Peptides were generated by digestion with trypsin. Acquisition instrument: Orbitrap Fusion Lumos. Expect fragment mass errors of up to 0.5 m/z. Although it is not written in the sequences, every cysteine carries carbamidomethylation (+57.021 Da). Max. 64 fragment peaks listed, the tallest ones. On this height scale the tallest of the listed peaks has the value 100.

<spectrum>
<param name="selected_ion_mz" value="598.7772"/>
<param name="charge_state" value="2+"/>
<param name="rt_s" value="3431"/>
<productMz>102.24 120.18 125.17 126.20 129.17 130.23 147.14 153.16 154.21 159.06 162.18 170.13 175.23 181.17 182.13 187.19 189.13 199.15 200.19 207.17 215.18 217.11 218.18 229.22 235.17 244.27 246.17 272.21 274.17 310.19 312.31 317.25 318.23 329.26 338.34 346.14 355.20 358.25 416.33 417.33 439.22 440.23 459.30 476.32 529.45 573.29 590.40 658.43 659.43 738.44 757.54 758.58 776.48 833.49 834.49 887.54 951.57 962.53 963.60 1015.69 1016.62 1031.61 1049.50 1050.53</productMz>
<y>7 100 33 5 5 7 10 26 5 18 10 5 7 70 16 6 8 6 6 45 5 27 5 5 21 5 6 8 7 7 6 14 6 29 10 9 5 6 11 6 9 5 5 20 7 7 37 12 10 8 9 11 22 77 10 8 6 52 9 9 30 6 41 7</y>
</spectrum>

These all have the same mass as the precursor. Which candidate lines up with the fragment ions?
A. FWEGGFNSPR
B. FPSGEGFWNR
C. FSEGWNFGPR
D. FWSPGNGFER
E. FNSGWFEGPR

C (FSEGWNFGPR).

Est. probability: 0.99
Labelled peaks:
- 159.06: imm(W)
- 175.23: y1
- 207.17: a2
- 217.11: b2-H2O
- 235.17: b2
- 272.21: y2
- 312.31: y3-NH3
- 329.26: y3
- 346.14: b3-H2O
- 459.30: y4-NH3
- 476.32: y4
- 573.29: y5-NH3
- 590.40: y5
- 776.48: y6
- 833.49: y7
- 834.49: y7 isotope
- 962.53: y8
- 963.60: y8 isotope
- 1031.61: y9-H2O
- 1049.50: y9
- 1050.53: y9 isotope